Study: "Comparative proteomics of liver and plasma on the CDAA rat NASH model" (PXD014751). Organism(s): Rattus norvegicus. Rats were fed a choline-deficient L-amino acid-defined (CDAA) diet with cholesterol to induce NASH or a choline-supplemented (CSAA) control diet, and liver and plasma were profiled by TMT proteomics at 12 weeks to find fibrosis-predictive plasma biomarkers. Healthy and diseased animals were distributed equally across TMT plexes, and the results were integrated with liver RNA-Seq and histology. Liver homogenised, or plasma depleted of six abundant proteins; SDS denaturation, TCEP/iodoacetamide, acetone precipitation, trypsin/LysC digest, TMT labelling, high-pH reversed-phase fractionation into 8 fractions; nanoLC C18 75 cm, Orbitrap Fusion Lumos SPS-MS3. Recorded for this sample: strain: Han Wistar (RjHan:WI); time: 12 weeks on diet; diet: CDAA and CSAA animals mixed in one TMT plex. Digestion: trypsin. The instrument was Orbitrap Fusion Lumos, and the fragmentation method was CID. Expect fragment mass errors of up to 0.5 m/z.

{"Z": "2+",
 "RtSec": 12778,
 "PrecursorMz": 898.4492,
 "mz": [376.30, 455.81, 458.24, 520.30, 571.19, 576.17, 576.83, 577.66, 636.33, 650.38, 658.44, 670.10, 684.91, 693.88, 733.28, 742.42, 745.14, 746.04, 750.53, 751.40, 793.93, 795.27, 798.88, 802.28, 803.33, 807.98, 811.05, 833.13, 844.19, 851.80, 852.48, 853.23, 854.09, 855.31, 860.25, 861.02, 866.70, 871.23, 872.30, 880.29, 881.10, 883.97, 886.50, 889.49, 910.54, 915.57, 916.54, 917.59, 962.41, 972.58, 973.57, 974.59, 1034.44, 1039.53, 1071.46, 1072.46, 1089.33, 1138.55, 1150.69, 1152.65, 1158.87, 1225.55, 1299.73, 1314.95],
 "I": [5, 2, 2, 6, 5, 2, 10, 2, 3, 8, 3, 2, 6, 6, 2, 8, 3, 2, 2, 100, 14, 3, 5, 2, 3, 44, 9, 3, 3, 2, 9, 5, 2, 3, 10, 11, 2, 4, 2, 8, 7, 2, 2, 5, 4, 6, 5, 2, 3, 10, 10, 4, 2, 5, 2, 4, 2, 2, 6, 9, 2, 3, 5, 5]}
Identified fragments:
751.40  b11++
807.98  b12++
576.83  b8++
1152.65  b8
650.38  b9++
889.49  parent-H2O++
1299.73  b9
1039.53  b7
910.54  b6
1225.55  y10
658.44  b4
458.24  b2
1138.55  y9
886.50  y7
Peptide matches:
  [+229.1629]-DLISHDELFSDIY (very strong)
Mods: a TMT 6/10/11-plex tag on the N-terminus; Formula: C79[13C]4H123N16[15N]O27; Calculated mass: 1794.8879 Da; Mass error: -2.2 ppm; Backbone bonds with an ion: 9 of 12; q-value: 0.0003; Termini: one end was not made by the enzyme; Residues the ladder does not order: D1-L2, H5-D6, S10-D11